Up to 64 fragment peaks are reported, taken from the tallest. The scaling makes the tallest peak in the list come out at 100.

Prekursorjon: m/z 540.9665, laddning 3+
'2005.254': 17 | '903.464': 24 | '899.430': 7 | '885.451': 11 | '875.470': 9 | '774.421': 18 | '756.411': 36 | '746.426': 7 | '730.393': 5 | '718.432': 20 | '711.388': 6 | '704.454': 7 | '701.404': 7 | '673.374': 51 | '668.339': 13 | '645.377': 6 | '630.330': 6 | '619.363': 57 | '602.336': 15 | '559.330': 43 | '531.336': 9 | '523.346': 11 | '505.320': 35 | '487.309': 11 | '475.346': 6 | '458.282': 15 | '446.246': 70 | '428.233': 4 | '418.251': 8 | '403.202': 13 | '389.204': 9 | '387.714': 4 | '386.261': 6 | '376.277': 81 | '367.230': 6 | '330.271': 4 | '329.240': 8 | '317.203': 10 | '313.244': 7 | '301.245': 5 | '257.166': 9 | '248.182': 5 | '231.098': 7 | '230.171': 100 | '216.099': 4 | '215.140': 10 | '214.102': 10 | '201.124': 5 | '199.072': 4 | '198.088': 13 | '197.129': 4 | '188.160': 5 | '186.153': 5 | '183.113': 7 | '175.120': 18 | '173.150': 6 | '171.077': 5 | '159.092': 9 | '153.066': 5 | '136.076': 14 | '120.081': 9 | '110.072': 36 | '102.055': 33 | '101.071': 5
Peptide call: (+229.16)-SEINTEVNEK(+229.16) (prob. 99%)
Theoretical neutral mass: 1619.8772 Da
Matched intensity: 68%
From protein: Centrosomal protein of 97 kDa (CEP97, Q8IW35)
Location: 469-478
Organism: Homo sapiens
Observed mass: 1619.878 Da
Order not fixed by the main ion series: none
Ions assigned:
- whole tag, 230.171
- y1+, 376.277
- b2+, 446.246
- y3+, 619.363
- b4+, 673.374
- b3+, 559.330
- b5-H2O+, 756.411
- y2+, 505.320
- imm E, 102.055
- b6+, 903.464
- y4+, 718.432
- b5+, 774.421
- y3-NH3+, 602.336
- int. NT-H2O, 198.088
- b6-H2O+, 885.451
- y2-H2O+, 487.309
- b1+, 317.203
- a3+, 531.336
- a6+, 875.470
- a2+, 418.251
- a5+, 746.426
- y4-NH3+, 701.404
- int. TE, 231.098
- a4+, 645.377
- b2-H2O+, 428.233
- int. NT, 216.099

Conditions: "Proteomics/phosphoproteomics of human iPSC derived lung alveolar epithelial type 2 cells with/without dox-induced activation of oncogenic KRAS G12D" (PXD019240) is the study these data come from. The sample was prepared from Homo sapiens. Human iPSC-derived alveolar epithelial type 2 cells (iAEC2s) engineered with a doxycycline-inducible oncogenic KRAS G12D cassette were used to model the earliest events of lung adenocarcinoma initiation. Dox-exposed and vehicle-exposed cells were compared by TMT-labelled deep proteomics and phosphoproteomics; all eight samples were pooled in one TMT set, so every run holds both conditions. Sample details: strain: iPSC line with NKX2-1 GFP and SFTPC tdTomato reporters; material: iPSC-derived alveolar epithelial type 2 cells; genotype: doxycycline-inducible KRAS G12D in AAVS1; extract: whole proteome; tmt mix: doxycycline vs vehicle. The enzyme used for digestion was trypsin. MS/MS acquired on Q Exactive HF-X. Fragment peaks have been charge-reduced to 1+ wherever their charge could be determined.